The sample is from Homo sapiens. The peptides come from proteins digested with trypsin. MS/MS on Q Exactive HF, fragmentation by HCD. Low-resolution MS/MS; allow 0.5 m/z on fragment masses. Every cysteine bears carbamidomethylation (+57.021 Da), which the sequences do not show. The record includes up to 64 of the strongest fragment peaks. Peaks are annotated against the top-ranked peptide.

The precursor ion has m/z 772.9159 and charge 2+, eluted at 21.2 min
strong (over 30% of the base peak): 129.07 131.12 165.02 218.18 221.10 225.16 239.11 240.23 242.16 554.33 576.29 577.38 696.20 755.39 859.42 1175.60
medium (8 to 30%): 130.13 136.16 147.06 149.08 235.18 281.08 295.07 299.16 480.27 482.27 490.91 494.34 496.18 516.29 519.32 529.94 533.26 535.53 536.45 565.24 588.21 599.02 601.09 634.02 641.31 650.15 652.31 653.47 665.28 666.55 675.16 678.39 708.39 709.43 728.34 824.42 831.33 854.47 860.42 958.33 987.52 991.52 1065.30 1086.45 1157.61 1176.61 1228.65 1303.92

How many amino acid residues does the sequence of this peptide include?
Length: 13 residues.

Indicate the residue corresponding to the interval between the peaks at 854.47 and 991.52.
For a gap of 137.05, the match is histidine (H), with residue mass 137.06.

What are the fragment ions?
mz,ion
147.06,y1
218.18,y2
480.27,y4
854.47,y7
991.52,y8
496.18,y8^2
1175.60,y10
588.21,y10^2
652.31,y11^2
242.16,b2
554.33,b5
533.26,b9^2
1228.65,b10
129.07,y1-H2O
299.16,y3-H2O
1157.61,y10-H2O
225.16,b2-NH3
136.16,immonium Y
1176.61,y10 isotope

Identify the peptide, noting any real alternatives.
1. LQKPSHCTIYVAK 0.99

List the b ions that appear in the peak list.
b2, b5, b9 and b10.

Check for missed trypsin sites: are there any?
The peptide contains none.

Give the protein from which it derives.
Leucine--tRNA ligase, cytoplasmic (LARS1, Q9P2J5), residues 930 to 942.

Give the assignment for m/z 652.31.
Ion y11^2 is the peak at m/z 652.31: the last 11 residues (KPSHCTIYVAK), charge 2+.